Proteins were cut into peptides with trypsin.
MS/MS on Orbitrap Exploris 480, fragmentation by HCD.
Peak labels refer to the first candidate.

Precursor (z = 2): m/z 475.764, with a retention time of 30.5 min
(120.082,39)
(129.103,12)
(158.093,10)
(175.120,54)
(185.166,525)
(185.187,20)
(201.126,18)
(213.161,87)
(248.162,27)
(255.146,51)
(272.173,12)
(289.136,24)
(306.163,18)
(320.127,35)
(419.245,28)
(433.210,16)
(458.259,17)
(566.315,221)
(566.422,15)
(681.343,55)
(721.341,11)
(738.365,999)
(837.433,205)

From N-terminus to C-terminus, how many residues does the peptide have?
It contains 8 residues.

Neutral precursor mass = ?
949.513 Da, the result of (m/z minus 1.00728) times 2.

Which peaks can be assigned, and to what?
120.08 imm F, 158.09 y(1)-17, 175.12 y(1), 185.17 a(2), 213.16 b(2), 289.14 y(2)-17, 306.16 y(2), 320.13 int GDF, 419.25 y(3), 433.21 int GDFL, 566.32 y(4), 681.34 y(5), 721.34 y(6)-17, 738.37 y(6), 837.43 y(7)

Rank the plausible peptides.
LVGDFLMR [firm]

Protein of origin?
Serine acetyltransferase (C3Y92_07755, A0A4P6HPN1, Solidesulfovibrio carbinolicus), residues 120 to 127.